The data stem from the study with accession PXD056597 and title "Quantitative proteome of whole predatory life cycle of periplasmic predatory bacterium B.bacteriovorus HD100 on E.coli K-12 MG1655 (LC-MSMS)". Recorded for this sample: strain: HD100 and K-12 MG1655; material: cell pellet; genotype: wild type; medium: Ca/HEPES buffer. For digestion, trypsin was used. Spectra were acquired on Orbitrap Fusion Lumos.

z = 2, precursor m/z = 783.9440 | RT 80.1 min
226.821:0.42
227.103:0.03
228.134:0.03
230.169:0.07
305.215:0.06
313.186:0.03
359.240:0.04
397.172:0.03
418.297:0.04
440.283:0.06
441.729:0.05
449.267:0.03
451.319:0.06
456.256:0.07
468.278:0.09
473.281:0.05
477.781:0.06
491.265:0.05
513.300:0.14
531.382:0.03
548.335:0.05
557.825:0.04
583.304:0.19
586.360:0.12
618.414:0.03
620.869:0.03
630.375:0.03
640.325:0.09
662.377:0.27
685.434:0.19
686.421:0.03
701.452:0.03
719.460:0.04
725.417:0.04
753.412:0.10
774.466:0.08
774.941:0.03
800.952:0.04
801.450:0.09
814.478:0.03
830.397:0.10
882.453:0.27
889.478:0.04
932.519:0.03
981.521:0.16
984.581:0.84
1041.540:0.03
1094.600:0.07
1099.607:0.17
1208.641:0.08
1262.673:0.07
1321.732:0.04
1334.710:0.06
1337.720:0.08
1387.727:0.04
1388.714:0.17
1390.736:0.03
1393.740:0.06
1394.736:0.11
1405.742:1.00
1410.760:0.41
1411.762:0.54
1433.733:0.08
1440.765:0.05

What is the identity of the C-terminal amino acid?
Arginine, R.

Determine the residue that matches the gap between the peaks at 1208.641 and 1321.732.
The peaks are 113.091 apart, matching leucine or isoleucine (L/I) with residue mass 113.084.

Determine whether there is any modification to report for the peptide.
Yes, this peptide has a TMTpro tag on the N-terminus.

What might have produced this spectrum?
(+304.21)-YDGIEVLNLAR
Assignment confidence: almost certain, 99%
Next best: nothing close

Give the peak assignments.
305.215 = cleaved tag | 359.240 = y3 | 440.283 = a1 | 456.256 = y4-NH3 | 468.278 = b1 | 473.281 = y4 | 583.304 = b2 | 586.360 = y5 | 640.325 = b3 | 685.434 = y6 | 725.417 = a4 | 753.412 = b4 | 774.941 = p-H2O++ | 814.478 = y7 | 882.453 = b5 | 981.521 = b6 | 984.581 = y9 | 1094.600 = b7 | 1099.607 = y10 | 1208.641 = b8 | 1321.732 = b9

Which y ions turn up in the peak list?
y3, y4, y5, y6, y7, y9 and y10.